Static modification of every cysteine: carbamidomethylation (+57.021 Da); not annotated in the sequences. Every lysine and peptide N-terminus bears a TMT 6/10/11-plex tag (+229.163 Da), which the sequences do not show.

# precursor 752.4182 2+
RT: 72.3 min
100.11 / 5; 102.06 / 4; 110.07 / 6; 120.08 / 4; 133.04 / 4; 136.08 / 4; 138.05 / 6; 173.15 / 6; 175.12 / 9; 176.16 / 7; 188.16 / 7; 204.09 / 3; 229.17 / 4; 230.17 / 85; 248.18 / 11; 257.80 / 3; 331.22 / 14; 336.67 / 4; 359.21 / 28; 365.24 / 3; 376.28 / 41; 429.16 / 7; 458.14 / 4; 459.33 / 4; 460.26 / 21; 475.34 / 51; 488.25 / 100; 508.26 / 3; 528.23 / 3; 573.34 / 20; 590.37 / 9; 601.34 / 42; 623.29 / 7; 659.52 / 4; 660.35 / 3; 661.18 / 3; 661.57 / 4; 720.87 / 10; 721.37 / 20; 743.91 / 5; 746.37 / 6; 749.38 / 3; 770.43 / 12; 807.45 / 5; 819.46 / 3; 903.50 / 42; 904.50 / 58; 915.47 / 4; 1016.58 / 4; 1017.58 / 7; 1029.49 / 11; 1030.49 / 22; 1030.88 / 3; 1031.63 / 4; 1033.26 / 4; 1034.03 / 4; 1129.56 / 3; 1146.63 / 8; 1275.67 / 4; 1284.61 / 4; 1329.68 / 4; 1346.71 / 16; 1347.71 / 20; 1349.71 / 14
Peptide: EEIPSEDVK (prob. 99%)
Matched intensity: 57% | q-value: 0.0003 | Protein's organism: Mus musculus | Stretches of unproven order: P4-E6
Annotated peaks:
| m/z | ion |
|---|---|
| 102.06 | immonium E |
| 230.17 | intact tag |
| 331.22 | a1 |
| 359.21 | b1 |
| 376.28 | y1 |
| 429.16 | int(PSED) |
| 460.26 | a2 |
| 475.34 | y2 |
| 488.25 | b2 |
| 528.23 | int(PSEDV) |
| 573.34 | a3 |
| 590.37 | y3 |
| 601.34 | b3 |
| 903.50 | y6 |
| 1016.58 | y7 |
| 1029.49 | b7 |

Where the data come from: Organism of origin: Mus musculus. Conditions of this sample: material: primary lung fibroblasts; tmt channels: control, hypoosmotic, hyperosmotic, low temperature, high temperature (duplicates) mixed in one run. The enzyme used for digestion was trypsin. Instrument: Q Exactive (fragmentation by HCD).